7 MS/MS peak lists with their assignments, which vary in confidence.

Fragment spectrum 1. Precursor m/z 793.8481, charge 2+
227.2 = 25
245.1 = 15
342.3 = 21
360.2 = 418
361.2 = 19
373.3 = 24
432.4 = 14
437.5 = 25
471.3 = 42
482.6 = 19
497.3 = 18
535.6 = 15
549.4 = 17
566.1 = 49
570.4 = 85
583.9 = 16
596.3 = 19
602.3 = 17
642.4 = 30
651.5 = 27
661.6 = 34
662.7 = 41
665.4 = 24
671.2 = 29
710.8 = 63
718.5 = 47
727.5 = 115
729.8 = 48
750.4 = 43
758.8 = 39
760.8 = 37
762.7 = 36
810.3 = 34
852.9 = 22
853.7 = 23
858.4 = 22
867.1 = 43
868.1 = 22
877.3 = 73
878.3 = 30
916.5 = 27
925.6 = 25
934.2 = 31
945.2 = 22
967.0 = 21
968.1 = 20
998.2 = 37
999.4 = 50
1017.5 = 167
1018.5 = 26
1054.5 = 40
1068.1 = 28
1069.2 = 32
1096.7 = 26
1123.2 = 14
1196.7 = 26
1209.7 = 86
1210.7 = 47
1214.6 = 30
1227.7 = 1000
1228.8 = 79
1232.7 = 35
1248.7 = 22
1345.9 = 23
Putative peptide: (cam)-IYHGNC(cam)NTPIPED (60%); or IYH(cam)GNC(cam)NTPIPED (15%)
Fragment ions (first sequence):
227.2 = 25 <?>
245.1 = 15 <?>
342.3 = 21 <?>
360.2 = 418 <y(3)>
361.2 = 19 <y(3) 13C>
373.3 = 24 <?>
432.4 = 14 <?>
437.5 = 25 <?>
471.3 = 42 <b(3)>
482.6 = 19 <?>
497.3 = 18 <?>
535.6 = 15 <?>
549.4 = 17 <?>
566.1 = 49 <?>
570.4 = 85 <y(5)>
583.9 = 16 <?>
596.3 = 19 <?>
602.3 = 17 <?>
642.4 = 30 <b(5)>
651.5 = 27 <?>
661.6 = 34 <?>
662.7 = 41 <?>
665.4 = 24 <?>
671.2 = 29 <?>
710.8 = 63 <?>
718.5 = 47 <?>
727.5 = 115 <b(12)^2>
729.8 = 48 <?>
750.4 = 43 <?>
758.8 = 39 <?>
760.8 = 37 <?>
762.7 = 36 <?>
810.3 = 34 <?>
852.9 = 22 <?>
853.7 = 23 <?>
858.4 = 22 <?>
867.1 = 43 <?>
868.1 = 22 <?>
877.3 = 73 <?>
878.3 = 30 <?>
916.5 = 27 <b(7)>
925.6 = 25 <?>
934.2 = 31 <?>
945.2 = 22 <?>
967.0 = 21 <?>
968.1 = 20 <?>
998.2 = 37 <?>
999.4 = 50 <b(8)-H2O>
1017.5 = 167 <b(8)>
1018.5 = 26 <b(8) 13C>
1054.5 = 40 <?>
1068.1 = 28 <?>
1069.2 = 32 <?>
1096.7 = 26 <?>
1123.2 = 14 <?>
1196.7 = 26 <?>
1209.7 = 86 <b(10)-H2O>
1210.7 = 47 <?>
1214.6 = 30 <?>
1227.7 = 1000 <b(10)>
1228.8 = 79 <b(10) 13C>
1232.7 = 35 <?>
1248.7 = 22 <?>
1345.9 = 23 <?>

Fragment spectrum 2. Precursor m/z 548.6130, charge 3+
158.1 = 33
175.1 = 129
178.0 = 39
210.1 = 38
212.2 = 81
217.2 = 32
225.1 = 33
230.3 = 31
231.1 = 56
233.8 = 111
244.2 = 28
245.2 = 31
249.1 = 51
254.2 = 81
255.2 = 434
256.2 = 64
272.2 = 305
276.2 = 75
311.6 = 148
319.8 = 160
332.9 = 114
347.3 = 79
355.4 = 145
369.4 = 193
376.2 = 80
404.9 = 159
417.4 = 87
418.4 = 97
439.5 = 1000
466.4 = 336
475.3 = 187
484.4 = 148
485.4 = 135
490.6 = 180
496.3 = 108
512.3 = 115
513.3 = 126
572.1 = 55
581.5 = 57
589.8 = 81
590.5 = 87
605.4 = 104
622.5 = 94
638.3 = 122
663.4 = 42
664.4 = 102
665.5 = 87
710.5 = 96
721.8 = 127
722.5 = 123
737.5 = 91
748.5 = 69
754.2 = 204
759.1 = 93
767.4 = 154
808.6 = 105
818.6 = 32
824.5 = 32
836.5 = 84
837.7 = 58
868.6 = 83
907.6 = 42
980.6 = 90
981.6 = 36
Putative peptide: RHSEQVAN(deam)GPTPPPR (95%)
PTMs: deamidation on N8
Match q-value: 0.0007
Protein match: Protein FAM83G (FAM83G, A6ND36)
Residues whose order the peaks leave open: R1-Q5, N8-G9, P10-T11
Fragment ions:
158.1 = 33 <y(1)-NH3>
175.1 = 129 <y(1)>
178.0 = 39 <?>
210.1 = 38 <?>
212.2 = 81 <?>
217.2 = 32 <?>
225.1 = 33 <?>
230.3 = 31 <?>
231.1 = 56 <?>
233.8 = 111 <y(4)^2>
244.2 = 28 <?>
245.2 = 31 <?>
249.1 = 51 <?>
254.2 = 81 <y(2)-H2O>
255.2 = 434 <?>
256.2 = 64 <?>
272.2 = 305 <y(2)>
276.2 = 75 <b(2)-H2O>
311.6 = 148 <?>
319.8 = 160 <b(5)^2>
332.9 = 114 <y(6)^2>
347.3 = 79 <?>
355.4 = 145 <?>
369.4 = 193 <y(3)>
376.2 = 80 <?>
404.9 = 159 <b(7)^2>
417.4 = 87 <?>
418.4 = 97 <?>
439.5 = 1000 <?>
466.4 = 336 <y(4)>
475.3 = 187 <?>
484.4 = 148 <?>
485.4 = 135 <?>
490.6 = 180 <?>
496.3 = 108 <?>
512.3 = 115 <?>
513.3 = 126 <?>
572.1 = 55 <?>
581.5 = 57 <?>
589.8 = 81 <b(11)^2>
590.5 = 87 <?>
605.4 = 104 <?>
622.5 = 94 <?>
638.3 = 122 <b(5) or b(12)^2>
663.4 = 42 <?>
664.4 = 102 <y(6)>
665.5 = 87 <?>
710.5 = 96 <?>
721.8 = 127 <?>
722.5 = 123 <?>
737.5 = 91 <b(6)>
748.5 = 69 <?>
754.2 = 204 <?>
759.1 = 93 <?>
767.4 = 154 <?>
808.6 = 105 <b(7)>
818.6 = 32 <?>
824.5 = 32 <?>
836.5 = 84 <y(8)>
837.7 = 58 <y(8) 13C>
868.6 = 83 <?>
907.6 = 42 <y(9)>
980.6 = 90 <b(9)>
981.6 = 36 <b(9) 13C>

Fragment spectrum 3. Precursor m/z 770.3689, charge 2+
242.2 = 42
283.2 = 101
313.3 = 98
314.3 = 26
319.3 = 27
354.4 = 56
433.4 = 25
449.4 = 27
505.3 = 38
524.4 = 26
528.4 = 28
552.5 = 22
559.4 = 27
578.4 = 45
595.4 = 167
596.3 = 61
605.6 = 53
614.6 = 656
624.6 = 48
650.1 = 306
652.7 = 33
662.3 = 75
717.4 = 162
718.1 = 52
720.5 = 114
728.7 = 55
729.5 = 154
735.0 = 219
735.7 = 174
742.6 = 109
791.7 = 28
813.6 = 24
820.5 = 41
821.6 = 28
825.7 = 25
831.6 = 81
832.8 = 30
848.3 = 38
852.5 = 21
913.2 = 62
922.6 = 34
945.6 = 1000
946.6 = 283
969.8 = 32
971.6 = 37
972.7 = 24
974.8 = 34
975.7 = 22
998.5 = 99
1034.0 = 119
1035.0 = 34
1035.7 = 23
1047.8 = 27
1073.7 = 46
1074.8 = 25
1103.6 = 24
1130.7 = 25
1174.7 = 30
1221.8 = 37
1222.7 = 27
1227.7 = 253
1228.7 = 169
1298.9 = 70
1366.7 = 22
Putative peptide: (+26)-SQAPGQPGASQWGSR (85%)
PTMs: an acetaldehyde adduct on the N-terminus
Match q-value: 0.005
Protein match: DAZ-associated protein 1 (DAZAP1, Q96EP5)
Residues whose order the peaks leave open: S1-Q2, P7-G8, S10-Q11, G13-R15
Fragment ions:
242.2 = 42 <b(2)>
283.2 = 101 <?>
313.3 = 98 <b(3)>
314.3 = 26 <?>
319.3 = 27 <y(3)>
354.4 = 56 <?>
433.4 = 25 <?>
449.4 = 27 <b(5)-H2O>
505.3 = 38 <y(4)>
524.4 = 26 <?>
528.4 = 28 <?>
552.5 = 22 <?>
559.4 = 27 <?>
578.4 = 45 <b(6)-NH3>
595.4 = 167 <b(6)>
596.3 = 61 <b(6) 13C>
605.6 = 53 <?>
614.6 = 656 <y(12)^2>
624.6 = 48 <?>
650.1 = 306 <y(13)^2>
652.7 = 33 <?>
662.3 = 75 <?>
717.4 = 162 <?>
718.1 = 52 <?>
720.5 = 114 <y(6)>
728.7 = 55 <?>
729.5 = 154 <?>
735.0 = 219 <?>
735.7 = 174 <?>
742.6 = 109 <?>
791.7 = 28 <y(7)>
813.6 = 24 <?>
820.5 = 41 <b(9)>
821.6 = 28 <?>
825.7 = 25 <?>
831.6 = 81 <y(8)-NH3>
832.8 = 30 <?>
848.3 = 38 <?>
852.5 = 21 <?>
913.2 = 62 <?>
922.6 = 34 <?>
945.6 = 1000 <y(9)>
946.6 = 283 <y(9) 13C>
969.8 = 32 <?>
971.6 = 37 <?>
972.7 = 24 <?>
974.8 = 34 <?>
975.7 = 22 <?>
998.5 = 99 <?>
1034.0 = 119 <?>
1035.0 = 34 <?>
1035.7 = 23 <b(11)>
1047.8 = 27 <?>
1073.7 = 46 <y(10)>
1074.8 = 25 <y(10) 13C>
1103.6 = 24 <?>
1130.7 = 25 <y(11)>
1174.7 = 30 <?>
1221.8 = 37 <b(12)>
1222.7 = 27 <b(12) 13C>
1227.7 = 253 <y(12)>
1228.7 = 169 <y(12) 13C>
1298.9 = 70 <?>
1366.7 = 22 <?>

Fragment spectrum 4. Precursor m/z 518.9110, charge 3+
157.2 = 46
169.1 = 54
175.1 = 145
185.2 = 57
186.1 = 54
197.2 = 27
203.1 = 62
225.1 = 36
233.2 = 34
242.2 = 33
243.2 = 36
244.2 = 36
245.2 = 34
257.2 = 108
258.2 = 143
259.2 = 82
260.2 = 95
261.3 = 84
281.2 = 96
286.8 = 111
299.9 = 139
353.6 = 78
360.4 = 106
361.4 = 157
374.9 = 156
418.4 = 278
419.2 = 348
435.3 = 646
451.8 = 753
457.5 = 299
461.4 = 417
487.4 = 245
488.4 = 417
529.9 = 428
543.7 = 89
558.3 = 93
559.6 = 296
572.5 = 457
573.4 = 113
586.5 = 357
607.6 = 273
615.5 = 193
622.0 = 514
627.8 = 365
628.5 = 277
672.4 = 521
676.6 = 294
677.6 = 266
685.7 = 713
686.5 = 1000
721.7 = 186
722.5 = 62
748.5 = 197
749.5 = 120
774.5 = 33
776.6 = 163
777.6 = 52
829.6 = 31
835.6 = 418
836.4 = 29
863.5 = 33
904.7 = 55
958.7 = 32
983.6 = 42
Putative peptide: GQN(deam)HNVQGFHPYR (65%); or GQNHN(deam)VQGFHPYR (25%)
Protein match: DAZ-associated protein 1 (DAZAP1, Q96EP5)
Fragment ions (first sequence):
157.2 = 46 <y(1)-H2O>
169.1 = 54 <b(2)-NH3>
175.1 = 145 <y(1)>
185.2 = 57 <?>
186.1 = 54 <?>
197.2 = 27 <?>
203.1 = 62 <?>
225.1 = 36 <?>
233.2 = 34 <?>
242.2 = 33 <?>
243.2 = 36 <?>
244.2 = 36 <?>
245.2 = 34 <?>
257.2 = 108 <?>
258.2 = 143 <?>
259.2 = 82 <?>
260.2 = 95 <?>
261.3 = 84 <?>
281.2 = 96 <?>
286.8 = 111 <y(4)^2>
299.9 = 139 <?>
353.6 = 78 <?>
360.4 = 106 <y(5)^2>
361.4 = 157 <?>
374.9 = 156 <?>
418.4 = 278 <?>
419.2 = 348 <?>
435.3 = 646 <y(3)>
451.8 = 753 <?>
457.5 = 299 <y(11)^3>
461.4 = 417 <?>
487.4 = 245 <?>
488.4 = 417 <?>
529.9 = 428 <?>
543.7 = 89 <?>
558.3 = 93 <?>
559.6 = 296 <y(9)^2>
572.5 = 457 <y(4)>
573.4 = 113 <y(4) 13C>
586.5 = 357 <?>
607.6 = 273 <?>
615.5 = 193 <?>
622.0 = 514 <?>
627.8 = 365 <y(10)^2>
628.5 = 277 <?>
672.4 = 521 <?>
676.6 = 294 <?>
677.6 = 266 <?>
685.7 = 713 <y(11)^2>
686.5 = 1000 <?>
721.7 = 186 <?>
722.5 = 62 <?>
748.5 = 197 <?>
749.5 = 120 <?>
774.5 = 33 <?>
776.6 = 163 <y(6)>
777.6 = 52 <y(6) 13C>
829.6 = 31 <?>
835.6 = 418 <?>
836.4 = 29 <?>
863.5 = 33 <?>
904.7 = 55 <?>
958.7 = 32 <?>
983.6 = 42 <b(9)>

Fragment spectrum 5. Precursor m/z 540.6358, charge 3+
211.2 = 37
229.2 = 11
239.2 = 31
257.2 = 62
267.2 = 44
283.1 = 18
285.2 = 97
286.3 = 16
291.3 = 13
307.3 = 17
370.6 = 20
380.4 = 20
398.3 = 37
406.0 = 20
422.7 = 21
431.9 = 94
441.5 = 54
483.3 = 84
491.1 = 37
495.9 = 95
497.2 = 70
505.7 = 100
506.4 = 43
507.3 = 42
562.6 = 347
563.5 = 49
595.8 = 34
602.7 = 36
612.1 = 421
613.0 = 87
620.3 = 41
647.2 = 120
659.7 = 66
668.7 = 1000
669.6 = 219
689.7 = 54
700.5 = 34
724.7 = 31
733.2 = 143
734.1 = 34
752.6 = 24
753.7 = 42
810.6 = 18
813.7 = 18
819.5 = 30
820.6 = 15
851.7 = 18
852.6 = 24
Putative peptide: (ac)-LELVLEAHRPIC(cam)K (80%)
Fragment ions:
211.2 = 37 <?>
229.2 = 11 <?>
239.2 = 31 <?>
257.2 = 62 <a(2)>
267.2 = 44 <b(2)-H2O>
283.1 = 18 <?>
285.2 = 97 <b(2)>
286.3 = 16 <?>
291.3 = 13 <?>
307.3 = 17 <?>
370.6 = 20 <?>
380.4 = 20 <?>
398.3 = 37 <b(3)>
406.0 = 20 <?>
422.7 = 21 <?>
431.9 = 94 <?>
441.5 = 54 <y(7)^2>
483.3 = 84 <?>
491.1 = 37 <?>
495.9 = 95 <?>
497.2 = 70 <?>
505.7 = 100 <y(8)^2>
506.4 = 43 <?>
507.3 = 42 <?>
562.6 = 347 <y(9)^2>
563.5 = 49 <?>
595.8 = 34 <?>
602.7 = 36 <?>
612.1 = 421 <y(10)^2>
613.0 = 87 <?>
620.3 = 41 <?>
647.2 = 120 <?>
659.7 = 66 <?>
668.7 = 1000 <y(11)^2>
669.6 = 219 <?>
689.7 = 54 <?>
700.5 = 34 <?>
724.7 = 31 <?>
733.2 = 143 <y(12)^2>
734.1 = 34 <?>
752.6 = 24 <?>
753.7 = 42 <?>
810.6 = 18 <?>
813.7 = 18 <?>
819.5 = 30 <?>
820.6 = 15 <?>
851.7 = 18 <?>
852.6 = 24 <?>

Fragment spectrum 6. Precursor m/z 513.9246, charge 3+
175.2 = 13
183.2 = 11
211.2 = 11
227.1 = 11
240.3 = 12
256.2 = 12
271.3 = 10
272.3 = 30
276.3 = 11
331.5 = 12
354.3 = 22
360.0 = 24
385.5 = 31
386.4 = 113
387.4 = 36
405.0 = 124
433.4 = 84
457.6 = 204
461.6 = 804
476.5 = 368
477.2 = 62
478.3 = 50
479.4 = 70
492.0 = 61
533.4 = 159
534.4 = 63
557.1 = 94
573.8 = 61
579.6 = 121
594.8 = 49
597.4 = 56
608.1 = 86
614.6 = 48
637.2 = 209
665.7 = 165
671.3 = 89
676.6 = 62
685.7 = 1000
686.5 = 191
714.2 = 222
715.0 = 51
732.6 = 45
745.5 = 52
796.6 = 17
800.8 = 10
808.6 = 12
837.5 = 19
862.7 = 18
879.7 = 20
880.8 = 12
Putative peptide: LPDGYE(cam)FKFPNR (35%); or (cam)-LPDGYEFKFPNR (20%); or LPD(cam)GYEFKFPNR (15%)
Fragment ions (first sequence):
175.2 = 13 <?>
183.2 = 11 <?>
211.2 = 11 <?>
227.1 = 11 <?>
240.3 = 12 <?>
256.2 = 12 <?>
271.3 = 10 <?>
272.3 = 30 <?>
276.3 = 11 <?>
331.5 = 12 <?>
354.3 = 22 <?>
360.0 = 24 <?>
385.5 = 31 <?>
386.4 = 113 <y(3)>
387.4 = 36 <y(3) 13C>
405.0 = 124 <y(6)^2>
433.4 = 84 <?>
457.6 = 204 <?>
461.6 = 804 <?>
476.5 = 368 <y(11)^3>
477.2 = 62 <?>
478.3 = 50 <?>
479.4 = 70 <?>
492.0 = 61 <?>
533.4 = 159 <y(4)>
534.4 = 63 <y(4) 13C>
557.1 = 94 <?>
573.8 = 61 <?>
579.6 = 121 <y(8)^2>
594.8 = 49 <?>
597.4 = 56 <?>
608.1 = 86 <y(9)^2>
614.6 = 48 <?>
637.2 = 209 <?>
665.7 = 165 <y(10)^2>
671.3 = 89 <?>
676.6 = 62 <?>
685.7 = 1000 <?>
686.5 = 191 <?>
714.2 = 222 <y(11)^2>
715.0 = 51 <?>
732.6 = 45 <?>
745.5 = 52 <?>
796.6 = 17 <?>
800.8 = 10 <?>
808.6 = 12 <?>
837.5 = 19 <?>
862.7 = 18 <?>
879.7 = 20 <?>
880.8 = 12 <?>

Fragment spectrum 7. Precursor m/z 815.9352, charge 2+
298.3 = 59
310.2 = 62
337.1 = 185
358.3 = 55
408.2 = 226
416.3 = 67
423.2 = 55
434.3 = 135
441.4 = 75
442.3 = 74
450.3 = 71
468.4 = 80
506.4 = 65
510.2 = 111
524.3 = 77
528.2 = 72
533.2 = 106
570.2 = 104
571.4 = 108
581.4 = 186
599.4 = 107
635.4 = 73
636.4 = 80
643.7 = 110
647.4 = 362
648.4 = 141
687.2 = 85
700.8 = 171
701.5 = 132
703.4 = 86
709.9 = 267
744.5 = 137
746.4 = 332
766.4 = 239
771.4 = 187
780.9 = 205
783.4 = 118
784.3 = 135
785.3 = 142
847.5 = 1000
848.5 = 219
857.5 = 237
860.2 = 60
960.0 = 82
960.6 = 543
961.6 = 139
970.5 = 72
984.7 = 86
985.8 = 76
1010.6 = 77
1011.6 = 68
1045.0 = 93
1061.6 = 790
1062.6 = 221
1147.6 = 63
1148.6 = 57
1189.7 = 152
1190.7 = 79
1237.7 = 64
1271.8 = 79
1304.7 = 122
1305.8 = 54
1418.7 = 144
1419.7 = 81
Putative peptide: VLGGNQ(deam)TLTVNVEGTK (50%); or VLGGN(deam)QTLTVNVEGTK (45%)
Protein match: Nucleoporin p54 (NUP54, Q7Z3B4)
Fragment ions (first sequence):
298.3 = 59 <?>
310.2 = 62 <b(4)-NH3>
337.1 = 185 <?>
358.3 = 55 <?>
408.2 = 226 <?>
416.3 = 67 <y(4)-H2O>
423.2 = 55 <b(5)-H2O>
434.3 = 135 <y(4)>
441.4 = 75 <b(5)>
442.3 = 74 <?>
450.3 = 71 <?>
468.4 = 80 <?>
506.4 = 65 <?>
510.2 = 111 <?>
524.3 = 77 <?>
528.2 = 72 <?>
533.2 = 106 <y(5)>
570.2 = 104 <b(6)>
571.4 = 108 <?>
581.4 = 186 <?>
599.4 = 107 <?>
635.4 = 73 <?>
636.4 = 80 <?>
643.7 = 110 <?>
647.4 = 362 <y(6)>
648.4 = 141 <y(6) 13C>
687.2 = 85 <?>
700.8 = 171 <?>
701.5 = 132 <?>
703.4 = 86 <?>
709.9 = 267 <y(14)^2>
744.5 = 137 <?>
746.4 = 332 <y(7)>
766.4 = 239 <b(8)-H2O or y(15)^2>
771.4 = 187 <?>
780.9 = 205 <?>
783.4 = 118 <?>
784.3 = 135 <b(8)>
785.3 = 142 <?>
847.5 = 1000 <y(8)>
848.5 = 219 <y(8) 13C>
857.5 = 237 <a(9)>
860.2 = 60 <?>
960.0 = 82 <?>
960.6 = 543 <y(9)>
961.6 = 139 <y(9) 13C>
970.5 = 72 <?>
984.7 = 86 <b(10)>
985.8 = 76 <?>
1010.6 = 77 <?>
1011.6 = 68 <?>
1045.0 = 93 <?>
1061.6 = 790 <y(10)>
1062.6 = 221 <y(10) 13C>
1147.6 = 63 <?>
1148.6 = 57 <?>
1189.7 = 152 <?>
1190.7 = 79 <?>
1237.7 = 64 <?>
1271.8 = 79 <?>
1304.7 = 122 <y(12)>
1305.8 = 54 <y(12) 13C>
1418.7 = 144 <y(14)>
1419.7 = 81 <y(14) 13C>

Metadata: The sample material stems from Homo sapiens. BioID proximity biotinylation was used to map the in-cell neighbours of the invadopodia protein Tks5 in MDA-MB-231 breast cancer cells seeded on gelatin. Biotinylated proteins captured from cells expressing full-length Tks5-BirA*, PX-domain-deleted Tks5-BirA* (short form, not localized to invadopodia) or BirA* alone were compared by label-free quantification, with biological duplicates each injected three times. The peptides result from digestion with trypsin. Instrument of acquisition: LTQ Orbitrap Velos. Low-resolution MS/MS; allow 0.5 m/z on fragment masses.